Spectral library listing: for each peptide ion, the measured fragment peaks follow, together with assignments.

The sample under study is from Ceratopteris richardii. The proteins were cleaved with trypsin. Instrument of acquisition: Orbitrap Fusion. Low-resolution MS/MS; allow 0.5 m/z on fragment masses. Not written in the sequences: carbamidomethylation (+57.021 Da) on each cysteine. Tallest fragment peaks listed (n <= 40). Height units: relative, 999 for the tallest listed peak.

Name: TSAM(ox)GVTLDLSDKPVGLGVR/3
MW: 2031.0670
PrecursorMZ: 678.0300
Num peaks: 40
407.20 59 b4
514.09 83 y10^2+
529.74 61
545.34 78 b6-18
563.30 67 b6
570.76 111 y11^2+
571.44 55
582.58 130
591.84 128 y17^3+
594.13 59
615.48 646 y18^3+
621.04 65
625.38 52
626.29 58
628.54 103 y12^2+
638.57 53
644.48 110 y19^3+
647.72 64
650.72 71
651.44 78
657.37 812
658.80 52
660.14 136
665.27 86
666.23 228
667.57 67
668.65 110 b13^2+
669.44 93
697.46 132 y7
735.70 698 y14^2+
785.25 110 y15^2+
813.63 999 y16^2+
814.43 127
841.42 61
887.16 632 y17^2+
888.09 69
890.59 61
922.39 404 y18^2+
923.02 478
966.49 49
Match confidence: very strong, 99%

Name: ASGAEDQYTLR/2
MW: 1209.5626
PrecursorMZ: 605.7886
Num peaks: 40
249.06 167
266.00 165
288.25 108 y2
361.19 106
389.25 206 y3
415.77 105
483.26 103
492.38 119
526.90 584 y9^2+
527.92 330
542.18 173
548.30 122
552.32 336 y4
570.41 306 y10^2+
579.14 106
587.04 100
588.06 853
589.15 140
592.69 127
593.75 205
596.54 999 precursor-18^2+
597.31 816
612.99 106
619.27 125
648.53 150
680.39 151 y5
718.43 231
795.36 481 y6
796.29 160 y6 isotope
831.54 290
832.45 204
924.44 615 y7
925.45 135 y7 isotope
944.48 771
945.64 575
946.75 130
1036.46 126 b10
1052.53 199 y9
1072.59 247
1073.58 208
Match confidence: very strong, 99%

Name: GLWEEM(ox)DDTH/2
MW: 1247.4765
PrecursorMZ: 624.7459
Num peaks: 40
357.04 64 b3
433.07 81
458.16 52 a4
466.88 60
486.06 99 b4
487.09 85
502.57 88
510.88 78
521.97 57
530.84 107 y8-18^2+
531.58 55
532.33 130
539.76 999 y8^2+
552.52 52
572.22 113
593.18 75
594.38 223
595.30 82
603.17 86
604.12 98
606.45 140
607.27 212
608.22 61
612.25 149
613.03 102
615.32 625 b5
616.28 224 b5 isotope
634.08 53 y5
696.94 191
757.36 66
762.26 53 b6
763.26 330 y6
764.35 88 y6 isotope
892.36 358 y7
893.25 116 y7 isotope
970.61 52
1078.46 90 y8
1079.40 56 y8 isotope
1126.62 143
1127.59 96
Match confidence: very strong, 99%